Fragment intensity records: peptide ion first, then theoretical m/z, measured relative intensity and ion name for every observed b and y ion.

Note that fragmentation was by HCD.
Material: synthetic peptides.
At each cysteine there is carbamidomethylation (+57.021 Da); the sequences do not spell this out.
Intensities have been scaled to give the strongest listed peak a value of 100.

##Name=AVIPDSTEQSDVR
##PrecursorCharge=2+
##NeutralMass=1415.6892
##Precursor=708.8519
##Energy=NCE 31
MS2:
171.113 (31%) (b2)
175.119 (4%) (y1)
274.187 (32%) (y2)
284.197 (7%) (b3)
389.214 (1%) (y3)
476.246 (4%) (y4)
567.257 (71%) (y10++)
604.305 (9%) (y5)
623.799 (10%) (y11++)
733.348 (8%) (y6)
834.395 (7%) (y7)
921.427 (28%) (y8)
1036.454 (19%) (y9)
1133.507 (100%) (y10)
1246.591 (4%) (y11)

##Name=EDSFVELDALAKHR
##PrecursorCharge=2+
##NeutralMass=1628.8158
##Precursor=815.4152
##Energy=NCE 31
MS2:
175.119 (38%) (y1)
245.077 (33%) (b2)
312.178 (26%) (y2)
332.109 (39%) (b3)
440.273 (21%) (y3)
479.177 (18%) (b4)
511.310 (32%) (y4)
526.796 (11%) (y9++)
576.330 (12%) (y10++)
578.246 (16%) (b5)
624.394 (19%) (y5)
649.864 (15%) (y11++)
693.380 (17%) (y12++)
695.431 (48%) (y6)
707.288 (11%) (b6)
750.894 (5%) (y13++)
810.458 (69%) (y7)
923.542 (58%) (y8)
1006.436 (6%) (b9)
1052.585 (100%) (y9)
1151.653 (46%) (y10)
1298.722 (12%) (y11)
1385.754 (8%) (y12)

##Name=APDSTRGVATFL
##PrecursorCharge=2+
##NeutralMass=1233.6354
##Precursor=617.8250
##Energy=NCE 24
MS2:
132.102 (19%) (y1)
169.097 (14%) (b2)
279.170 (100%) (y2)
284.124 (11%) (b3)
371.156 (5%) (b4)
380.218 (18%) (y3)
392.701 (13%) (b8++)
428.220 (7%) (b9++)
451.255 (19%) (y4)
476.267 (8%) (y9++)
478.743 (46%) (b10++)
552.278 (87%) (b11++)
582.306 (59%) (y11++)
628.305 (8%) (b6)
784.395 (43%) (b8)
855.432 (45%) (b9)
864.494 (7%) (y8)
951.526 (9%) (y9)
956.480 (88%) (b10)
1066.553 (15%) (y10)
1103.548 (21%) (b11)

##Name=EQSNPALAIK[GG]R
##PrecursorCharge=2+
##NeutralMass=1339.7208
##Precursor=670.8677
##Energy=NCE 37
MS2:
175.119 (13%) (y1)
258.108 (9%) (b2)
345.140 (2%) (b3)
417.257 (8%) (y2)
441.780 (7%) (y7++)
530.341 (10%) (y3)
601.378 (31%) (y4)
714.462 (29%) (y5)
785.499 (19%) (y6)
882.552 (100%) (y7)
996.595 (12%) (y8)
1083.627 (31%) (y9)

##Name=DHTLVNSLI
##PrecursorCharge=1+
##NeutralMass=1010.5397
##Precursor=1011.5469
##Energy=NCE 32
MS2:
253.093 (81%) (b2)
354.141 (100%) (b3)
467.225 (56%) (b4)
566.293 (38%) (b5)
680.336 (16%) (b6)
767.368 (16%) (b7)

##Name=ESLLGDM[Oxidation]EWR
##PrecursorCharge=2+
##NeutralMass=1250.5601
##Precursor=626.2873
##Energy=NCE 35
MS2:
175.119 (15%) (y1)
217.082 (22%) (b2)
330.166 (14%) (b3)
361.198 (27%) (y2)
461.708 (8%) (y7++)
490.241 (7%) (y3)
637.276 (17%) (y4)
752.303 (13%) (y5)
809.325 (100%) (y6)
922.409 (35%) (y7)
1035.493 (5%) (y8)

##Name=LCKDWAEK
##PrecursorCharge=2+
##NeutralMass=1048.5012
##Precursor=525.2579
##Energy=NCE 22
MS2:
147.113 (20%) (y1)
274.122 (67%) (b2)
276.155 (8%) (y2)
347.193 (5%) (y3)
388.701 (5%) (y6++)
402.217 (5%) (b3)
452.205 (4%) (b7++)
468.716 (100%) (y7++)
517.244 (32%) (b4)
533.272 (34%) (y4)
648.299 (28%) (y5)
703.323 (4%) (b5)
774.360 (7%) (b6)
776.394 (91%) (y6)
903.403 (17%) (b7)
936.424 (12%) (y7)

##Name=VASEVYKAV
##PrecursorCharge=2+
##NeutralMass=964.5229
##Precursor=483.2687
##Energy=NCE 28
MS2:
118.086 (9%) (y1)
171.113 (79%) (b2)
189.123 (10%) (y2)
258.145 (11%) (b3)
290.179 (2%) (y5++)
317.218 (29%) (y3)
387.187 (14%) (b4)
389.211 (14%) (b7++)
398.216 (7%) (y7++)
424.729 (14%) (b8++)
433.735 (2%) (y8++)
480.282 (39%) (y4)
486.256 (4%) (b5)
579.350 (42%) (y5)
649.319 (2%) (b6)
708.393 (18%) (y6)
777.414 (7%) (b7)
795.425 (100%) (y7)
848.451 (15%) (b8)
866.462 (45%) (y8)

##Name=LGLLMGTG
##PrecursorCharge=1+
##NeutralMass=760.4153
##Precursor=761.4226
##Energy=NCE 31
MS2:
171.113 (10%) (b2)
177.087 (4%) (y2)
234.108 (5%) (y3)
284.197 (100%) (b3)
397.281 (17%) (b4)
478.233 (6%) (y5)
528.321 (5%) (b5)

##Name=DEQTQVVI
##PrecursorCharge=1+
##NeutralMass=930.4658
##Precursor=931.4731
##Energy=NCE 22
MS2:
373.135 (9%) (b3)
458.297 (5%) (y4)
474.183 (11%) (b4)
559.345 (4%) (y5)
602.242 (30%) (b5)
687.404 (2%) (y6)
701.310 (100%) (b6)
800.378 (52%) (b7)

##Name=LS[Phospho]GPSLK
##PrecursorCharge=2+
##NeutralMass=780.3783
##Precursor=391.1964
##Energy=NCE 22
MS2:
147.113 (37%) (y1)
222.644 (6%) (y4++)
260.197 (23%) (y2)
281.090 (22%) (b2)
347.229 (3%) (y3)
444.282 (14%) (y4)
501.303 (64%) (y5)
522.196 (3%) (b5)
668.302 (100%) (y6)

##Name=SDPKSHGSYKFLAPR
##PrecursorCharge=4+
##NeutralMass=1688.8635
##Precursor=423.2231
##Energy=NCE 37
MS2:
136.589 (1%) (y2++)
175.119 (36%) (y1)
203.066 (25%) (b2)
272.172 (48%) (y2)
302.184 (2%) (y5++)
343.209 (76%) (y3)
363.177 (1%) (b10+++)
366.232 (4%) (y6++)
447.763 (1%) (y7++)
456.293 (100%) (y4)
464.258 (2%) (y12+++)
519.790 (4%) (y9++)
588.320 (16%) (y10++)
603.361 (88%) (y5)
631.836 (11%) (y11++)
695.883 (7%) (y12++)
731.456 (13%) (y6)
894.520 (6%) (y7)
981.552 (7%) (y8)
1038.573 (25%) (y9)
1262.664 (1%) (y11)

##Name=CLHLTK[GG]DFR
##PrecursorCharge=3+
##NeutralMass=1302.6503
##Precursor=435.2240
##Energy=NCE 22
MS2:
175.119 (11%) (y1)
274.122 (9%) (b2)
313.160 (8%) (b5++)
322.187 (100%) (y2)
340.180 (15%) (y4++)
390.704 (20%) (y5++)
411.181 (22%) (b3)
434.229 (12%) (b6++)
437.214 (56%) (y3)
447.246 (16%) (y6++)
491.742 (42%) (b7++)
515.775 (53%) (y7++)
524.265 (12%) (b4)
565.277 (3%) (b8++)
572.317 (18%) (y8++)
625.313 (22%) (b5)
679.352 (12%) (y4)
780.400 (7%) (y5)

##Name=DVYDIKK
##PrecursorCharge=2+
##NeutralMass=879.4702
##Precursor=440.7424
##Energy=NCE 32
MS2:
147.113 (10%) (y1)
215.103 (21%) (b2)
275.208 (35%) (y2)
333.695 (11%) (y5++)
378.166 (3%) (b3)
383.229 (3%) (y6++)
388.292 (28%) (y3)
493.193 (2%) (b4)
503.319 (25%) (y4)
666.382 (100%) (y5)